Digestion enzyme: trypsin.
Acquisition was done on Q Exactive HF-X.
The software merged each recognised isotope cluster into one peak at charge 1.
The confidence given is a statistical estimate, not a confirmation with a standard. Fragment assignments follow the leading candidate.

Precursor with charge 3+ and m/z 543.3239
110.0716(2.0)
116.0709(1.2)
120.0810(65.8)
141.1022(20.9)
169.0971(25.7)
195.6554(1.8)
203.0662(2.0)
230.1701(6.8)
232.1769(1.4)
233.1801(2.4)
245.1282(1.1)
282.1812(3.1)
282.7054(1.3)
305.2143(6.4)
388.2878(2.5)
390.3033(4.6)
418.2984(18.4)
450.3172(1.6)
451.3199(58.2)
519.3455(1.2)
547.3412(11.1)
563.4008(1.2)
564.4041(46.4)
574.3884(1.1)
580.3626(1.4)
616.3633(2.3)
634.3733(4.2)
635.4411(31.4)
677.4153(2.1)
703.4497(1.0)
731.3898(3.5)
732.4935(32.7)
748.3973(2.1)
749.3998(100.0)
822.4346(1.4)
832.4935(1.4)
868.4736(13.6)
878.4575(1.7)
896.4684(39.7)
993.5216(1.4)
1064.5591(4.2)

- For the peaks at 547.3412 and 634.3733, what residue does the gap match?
  The two peaks differ by 87.0321; this matches serine (S), residue mass 87.0320.

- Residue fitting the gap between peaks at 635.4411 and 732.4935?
  Subtraction gives 97.0524, which matches the residue mass of proline (P) (97.0528).

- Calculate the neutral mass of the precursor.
  Take the m/z, subtract 1.00728, multiply what remains by 3, and you get 1626.950 Da.

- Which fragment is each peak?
  120.0810 F immonium | 141.1022 internal PA-CO | 169.0971 internal PA | 203.0662 internal SD | 245.1282 internal FP | 282.1812 internal PAL | 282.7054 y2 2+ | 305.2143 intact tag | 390.3033 a1 | 418.2984 b1 | 451.3199 y1 | 519.3455 a2 | 547.3412 b2 | 564.4041 y2 | 616.3633 b3-H2O | 634.3733 b3 | 635.4411 y3 | 731.3898 b4-H2O | 732.4935 y4 | 749.3998 b4 | 868.4736 a5 | 878.4575 b5-H2O | 896.4684 b5 | 993.5216 b6 | 1064.5591 b7

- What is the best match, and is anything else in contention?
  [+304.2071]-IESDFPALK[+304.2071]
Probability: 99%

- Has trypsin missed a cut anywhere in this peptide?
  Missed sites: 0.

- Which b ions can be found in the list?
  b1, b2, b3, b4, b5, b6 and b7.

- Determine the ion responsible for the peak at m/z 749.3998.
  The ion b4 gives the peak at m/z 749.3998; it corresponds to the first 4 residues (IESD), charge 1+.

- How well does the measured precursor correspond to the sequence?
  Using the theoretical m/z of 543.3232, one obtains an error of +1.3 ppm.